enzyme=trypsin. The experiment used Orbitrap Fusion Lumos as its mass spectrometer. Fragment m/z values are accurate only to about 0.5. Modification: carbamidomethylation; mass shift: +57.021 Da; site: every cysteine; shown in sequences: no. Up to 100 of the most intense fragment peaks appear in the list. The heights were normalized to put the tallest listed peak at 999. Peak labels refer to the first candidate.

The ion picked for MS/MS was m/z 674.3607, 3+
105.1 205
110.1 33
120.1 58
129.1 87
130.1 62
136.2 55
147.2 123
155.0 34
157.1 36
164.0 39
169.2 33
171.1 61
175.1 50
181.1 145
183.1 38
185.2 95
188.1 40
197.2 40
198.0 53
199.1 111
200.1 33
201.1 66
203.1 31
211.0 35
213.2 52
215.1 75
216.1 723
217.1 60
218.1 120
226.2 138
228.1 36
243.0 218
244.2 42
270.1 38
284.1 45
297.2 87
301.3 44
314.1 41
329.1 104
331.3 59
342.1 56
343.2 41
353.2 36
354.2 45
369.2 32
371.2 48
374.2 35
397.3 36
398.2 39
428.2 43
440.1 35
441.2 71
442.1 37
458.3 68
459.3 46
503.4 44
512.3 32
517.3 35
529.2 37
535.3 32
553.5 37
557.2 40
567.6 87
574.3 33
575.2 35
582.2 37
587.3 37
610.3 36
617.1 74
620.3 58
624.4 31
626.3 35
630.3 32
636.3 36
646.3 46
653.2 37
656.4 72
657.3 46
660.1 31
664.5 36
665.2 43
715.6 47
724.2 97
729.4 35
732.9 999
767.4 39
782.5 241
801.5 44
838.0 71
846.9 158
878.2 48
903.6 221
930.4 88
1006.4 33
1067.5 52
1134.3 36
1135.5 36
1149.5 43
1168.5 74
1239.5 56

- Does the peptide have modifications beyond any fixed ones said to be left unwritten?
  No.

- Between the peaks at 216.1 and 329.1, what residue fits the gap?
  The gap is 113.0, which matches leucine or isoleucine (L/I), residue mass 113.1.

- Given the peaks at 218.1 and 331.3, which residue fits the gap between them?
  Here the gap is 113.2, a match for leucine or isoleucine (L/I) with its residue mass of 113.1.

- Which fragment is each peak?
  147.2: y1 +K, 218.1: y2 +A, 331.3: y3 +L, 587.3: y5 +QQ, 801.5: y7 +TL, 930.4: y8 +E, 1067.5: y9 +H, 1239.5: y11 +AT, 620.3: y11^2, 732.9: y13^2 +PQ, 846.9: y15^2 +EV, 903.6: y16^2 +I, 216.1: b2 +SQ, 329.1: b3 +I, 458.3: b4 +E, 557.2: b5 +V, 129.1: y1-H2O, 198.0: b2-H2O, 440.1: b4-H2O, 636.3: b6-H2O, 188.1: a2, 724.2: y13-H2O^2 or y13-NH3^2, 782.5: y14^2 or b7, 110.1: imm. H

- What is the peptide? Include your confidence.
  SQIEVPQATHETLQQLAK
Probability: 99%
Close rivals: none

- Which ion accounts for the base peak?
  The peak at m/z 732.9 is assigned to y13^2, which represents the last 13 residues (PQATHETLQQLAK), charge 2+.

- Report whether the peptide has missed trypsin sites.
  None were missed.

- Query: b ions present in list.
  b2, b3, b4 and b5.